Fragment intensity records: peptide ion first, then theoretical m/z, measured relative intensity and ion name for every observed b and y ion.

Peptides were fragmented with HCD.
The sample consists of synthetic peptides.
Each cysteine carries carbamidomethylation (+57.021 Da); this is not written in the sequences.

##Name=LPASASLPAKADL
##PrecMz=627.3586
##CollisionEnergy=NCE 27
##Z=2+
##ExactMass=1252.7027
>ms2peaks
132.102 (6) "y1"
211.144 (32) "b2"
247.129 (7) "y2"
282.181 (21) "b3"
318.166 (4) "y3"
369.213 (14) "b4"
440.250 (14) "b5"
446.261 (11) "y4"
468.779 (2) "b10 2+"
504.298 (14) "b11 2+"
517.298 (3) "y5"
527.282 (16) "b6"
561.811 (46) "b12 2+"
570.817 (100) "y12 2+"
614.351 (71) "y6"
640.366 (15) "b7"
727.435 (10) "y7"
808.456 (5) "b9"
814.467 (16) "y8"
885.504 (9) "y9"
936.551 (2) "b10"
972.536 (16) "y10"
1007.588 (2) "b11"
1043.573 (18) "y11"
1122.615 (2) "b12"
1140.626 (5) "y12"

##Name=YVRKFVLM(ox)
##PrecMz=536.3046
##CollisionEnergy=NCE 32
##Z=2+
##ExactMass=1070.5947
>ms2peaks
166.053 (100) "y1"
263.139 (6) "b2"
279.137 (44) "y2"
347.705 (5) "b5 2+"
378.206 (3) "y3"
397.240 (14) "b6 2+"
419.240 (8) "b3"
453.782 (24) "b7 2+"
454.773 (3) "y7 2+"
547.335 (11) "b4"
653.369 (2) "y5"
694.404 (23) "b5"
793.472 (60) "b6"
809.470 (7) "y6"
906.556 (46) "b7"
908.539 (2) "y7"

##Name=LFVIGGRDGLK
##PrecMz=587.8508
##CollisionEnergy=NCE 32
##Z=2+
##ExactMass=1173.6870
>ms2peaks
147.113 (9) "y1"
260.197 (1) "y2"
261.160 (100) "b2"
317.218 (8) "y3"
351.698 (2) "y7 2+"
360.228 (29) "b3"
408.240 (13) "y8 2+"
457.775 (29) "y9 2+"
531.309 (18) "y10 2+"
587.355 (5) "b6"
588.346 (28) "y5"
645.368 (7) "y6"
702.389 (62) "y7"
815.473 (57) "y8"
858.483 (5) "b8"
914.542 (42) "y9"
1028.589 (4) "b10"
1061.610 (4) "y10"

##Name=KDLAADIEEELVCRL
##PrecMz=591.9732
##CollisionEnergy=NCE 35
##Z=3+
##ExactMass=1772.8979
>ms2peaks
132.102 (2) "y1"
244.129 (5) "b2"
274.155 (7) "y4 2+"
288.203 (12) "y2"
330.697 (3) "y5 2+"
357.213 (6) "b3"
428.250 (6) "b4"
428.724 (2) "b8 2+"
448.234 (75) "y3"
493.245 (2) "b9 2+"
499.287 (14) "b5"
547.302 (100) "y4"
557.767 (1) "b10 2+"
614.314 (53) "b6"
660.386 (51) "y5"
727.398 (29) "b7"
789.429 (31) "y6"
856.441 (22) "b8"
918.471 (24) "y7"
985.484 (14) "b9"
1047.514 (6) "y8"
1114.526 (18) "b10"
1227.610 (3) "b11"

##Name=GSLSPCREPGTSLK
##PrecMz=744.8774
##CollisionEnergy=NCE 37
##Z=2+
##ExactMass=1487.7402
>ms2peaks
145.061 (12) "b2"
147.113 (96) "y1"
258.145 (14) "b3"
260.197 (45) "y2"
345.177 (30) "b4"
347.229 (30) "y3"
448.277 (9) "y4"
505.298 (9) "y5"
571.767 (3) "b11 2+"
572.793 (46) "y10 2+"
602.260 (3) "b6"
602.351 (44) "y6"
616.309 (28) "y11 2+"
672.851 (5) "y12 2+"
716.367 (10) "y13 2+"
731.393 (3) "y7"
758.361 (19) "b7"
887.404 (45) "b8"
984.457 (3) "b9"
1041.478 (18) "b10"
1047.525 (15) "y9"
1142.526 (13) "b11"
1144.578 (100) "y10"
1229.558 (36) "b12"
1231.610 (37) "y11"
1342.642 (14) "b13"

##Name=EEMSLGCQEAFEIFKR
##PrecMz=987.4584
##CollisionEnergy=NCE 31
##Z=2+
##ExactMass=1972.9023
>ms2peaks
175.119 (22) "y1"
259.092 (34) "b2"
303.214 (7) "y2"
390.133 (6) "b3"
450.282 (23) "y3"
477.165 (6) "b4"
563.366 (17) "y4"
664.327 (4) "y10 2+"
692.409 (15) "y5"
692.838 (11) "y11 2+"
749.380 (14) "y12 2+"
792.896 (10) "y13 2+"
839.477 (21) "y6"
858.416 (12) "y14 2+"
910.515 (38) "y7"
1039.557 (27) "y8"
1167.616 (24) "y9"
1327.646 (24) "y10"
1384.668 (100) "y11"
1497.752 (23) "y12"
1584.784 (15) "y13"

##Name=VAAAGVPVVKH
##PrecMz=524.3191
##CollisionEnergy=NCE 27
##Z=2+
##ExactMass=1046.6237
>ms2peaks
156.077 (19) "y1"
171.113 (44) "b2"
242.150 (37) "b3"
284.172 (12) "y2"
290.184 (3) "y5 2+"
313.187 (14) "b4"
368.229 (3) "y7 2+"
370.208 (27) "b5"
383.240 (6) "y3"
403.748 (11) "y8 2+"
439.266 (48) "y9 2+"
469.277 (24) "b6"
474.785 (35) "y10 2+"
579.361 (100) "y5"
665.398 (3) "b8"
678.430 (8) "y6"
735.451 (39) "y7"
764.466 (2) "b9"
806.488 (24) "y8"
877.525 (35) "y9"
948.562 (6) "y10"